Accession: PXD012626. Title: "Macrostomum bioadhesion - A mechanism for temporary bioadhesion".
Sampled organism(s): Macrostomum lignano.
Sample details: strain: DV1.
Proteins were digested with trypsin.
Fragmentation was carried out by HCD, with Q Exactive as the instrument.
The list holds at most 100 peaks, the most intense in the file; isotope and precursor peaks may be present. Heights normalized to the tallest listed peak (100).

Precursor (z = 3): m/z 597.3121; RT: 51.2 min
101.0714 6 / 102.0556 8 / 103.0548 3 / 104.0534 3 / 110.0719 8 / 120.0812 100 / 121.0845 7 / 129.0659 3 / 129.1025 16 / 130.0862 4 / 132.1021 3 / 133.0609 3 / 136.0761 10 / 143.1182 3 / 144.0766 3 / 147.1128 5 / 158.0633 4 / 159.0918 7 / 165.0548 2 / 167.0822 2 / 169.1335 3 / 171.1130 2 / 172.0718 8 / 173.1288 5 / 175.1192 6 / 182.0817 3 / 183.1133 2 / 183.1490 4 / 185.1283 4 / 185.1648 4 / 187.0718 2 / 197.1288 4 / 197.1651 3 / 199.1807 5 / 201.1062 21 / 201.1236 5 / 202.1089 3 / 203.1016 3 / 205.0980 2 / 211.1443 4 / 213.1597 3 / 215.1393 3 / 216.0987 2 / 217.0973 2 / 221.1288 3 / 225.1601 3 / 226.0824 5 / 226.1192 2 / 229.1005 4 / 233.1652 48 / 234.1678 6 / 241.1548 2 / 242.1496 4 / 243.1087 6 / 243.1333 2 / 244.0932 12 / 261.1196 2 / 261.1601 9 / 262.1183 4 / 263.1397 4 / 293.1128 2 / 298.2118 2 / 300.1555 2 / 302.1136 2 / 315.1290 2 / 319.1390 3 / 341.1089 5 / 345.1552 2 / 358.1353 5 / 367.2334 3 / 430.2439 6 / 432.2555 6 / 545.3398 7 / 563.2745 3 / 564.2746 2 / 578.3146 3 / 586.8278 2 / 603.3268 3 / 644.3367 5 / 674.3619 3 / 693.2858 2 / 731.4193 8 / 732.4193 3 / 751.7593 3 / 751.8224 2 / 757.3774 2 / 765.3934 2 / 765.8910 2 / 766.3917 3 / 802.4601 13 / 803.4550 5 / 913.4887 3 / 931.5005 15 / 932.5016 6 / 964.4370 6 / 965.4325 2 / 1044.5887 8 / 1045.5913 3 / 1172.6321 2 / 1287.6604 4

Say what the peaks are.
101.0714 imm Q | 102.0556 imm E | 120.0812 imm F | 121.0845 imm F M+1 | 129.0659 internal GA | 129.1025 y1-H2O | 130.0862 y1-NH3 | 144.0766 internal NG-CO | 147.1128 y1 | 159.0918 imm W | 172.0718 internal NG | 187.0718 internal AD | 215.1393 internal LE-CO | 216.0987 internal DQ-CO | 233.1652 a2 | 234.1678 a2 M+1 | 242.1496 internal QL | 243.1087 internal NGA | 243.1333 internal LE | 244.0932 internal DQ | 261.1601 b2 | 262.1183 internal FN | 315.1290 internal ADQ | 319.1390 internal FNG | 358.1353 internal NGAD | 432.2555 y3 | 545.3398 y4 | 578.3146 y9-NH3++ | 586.8278 y9++ | 644.3367 y10++ | 731.4193 y5 | 732.4193 y5 M+1 | 765.3934 y13++ | 765.8910 y13++ M+1 | 766.3917 y13++ M+2 | 802.4601 y6 | 913.4887 y7-H2O | 931.5005 y7 | 932.5016 y7 M+1 | 1044.5887 y8 | 1045.5913 y8 M+1 | 1172.6321 y9 | 1287.6604 y10

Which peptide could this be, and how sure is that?
LFNGADQLEAWIREK
Assignment confidence: very strong, 99%

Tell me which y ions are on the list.
y1, y3, y4, y5, y6, y7, y8, y9, y10 and y13.

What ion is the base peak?
m/z 120.0812 is labelled imm F, which refers to the immonium ion of phenylalanine.

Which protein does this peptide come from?
Spectrin beta chain (BOX15_Mlig013263g1, A0A267FG89), residues 858 to 872 (shared; other genes: 4).